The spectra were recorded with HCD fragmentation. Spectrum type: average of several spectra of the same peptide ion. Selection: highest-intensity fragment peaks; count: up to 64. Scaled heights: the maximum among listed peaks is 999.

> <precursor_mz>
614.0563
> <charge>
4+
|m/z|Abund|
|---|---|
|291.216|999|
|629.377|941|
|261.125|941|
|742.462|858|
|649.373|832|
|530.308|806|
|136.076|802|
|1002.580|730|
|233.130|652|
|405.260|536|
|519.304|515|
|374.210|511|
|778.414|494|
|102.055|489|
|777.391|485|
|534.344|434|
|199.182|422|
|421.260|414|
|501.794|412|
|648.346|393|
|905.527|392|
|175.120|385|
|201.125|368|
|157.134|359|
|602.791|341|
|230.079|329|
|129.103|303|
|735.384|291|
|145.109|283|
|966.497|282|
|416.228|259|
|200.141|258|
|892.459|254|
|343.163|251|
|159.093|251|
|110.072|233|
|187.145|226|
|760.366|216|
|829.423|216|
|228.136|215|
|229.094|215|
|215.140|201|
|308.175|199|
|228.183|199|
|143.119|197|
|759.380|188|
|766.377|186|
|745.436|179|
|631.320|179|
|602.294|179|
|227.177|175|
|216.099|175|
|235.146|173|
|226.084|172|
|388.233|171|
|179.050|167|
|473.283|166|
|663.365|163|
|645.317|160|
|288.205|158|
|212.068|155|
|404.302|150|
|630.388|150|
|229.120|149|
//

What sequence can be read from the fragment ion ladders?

Precursor neutral mass is 2452.196 Da (m/z 614.0563, charge state 4+).

Reading from the C-terminal end, the y series starts at water plus a proton (19.018):
y1 291.216: +272.198 = K(+144.10)
y2 405.260: +114.044 = N
y3 519.304: +114.044 = N
y4 648.346: +129.042 = E
y5 777.391: +129.045 = E
Difference between MH+ and the last y ion: 1675.81 = a stretch of undetermined residues

Take a proton (1.007) as the start and read the b series from the N-terminus:
b1 308.175: +307.168 = Y with the terminal +144.10
b2 421.260: +113.085 = L/I
b3 534.344: +113.084 = L/I
b4 649.373: +115.029 = D
b5 778.414: +129.041 = E
b6 892.459: +114.045 = N

Across the two ladders, b 892.459 to the complement of y 777.391: 784.36 = a stretch of undetermined residues

These steps get as far as [+144.1021]-YLLDEN[gap 784.36]EENNK[+144.1021], leaving the gaps open. L is written for L/I.

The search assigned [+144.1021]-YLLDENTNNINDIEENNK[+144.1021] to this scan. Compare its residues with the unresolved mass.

- TNNINDI: calculated 784.372, observed 784.36
The peptide's calculated mass is 2452.196 Da.

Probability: 99%
Identified fragments: 291.216 = y1; 405.260 = y2; 519.304 = y3; 648.346 = y4; 777.391 = y5; 308.175 = b1; 421.260 = b2; 534.344 = b3; 649.373 = b4; 778.414 = b5; 892.459 = b6; 388.233 = y2-NH3; 631.320 = y4-NH3; 759.380 = y5-H2O; 760.366 = y5-NH3; 343.163 = int(IND); 102.055 = imm E; 136.076 = imm Y; 145.109 = intact tag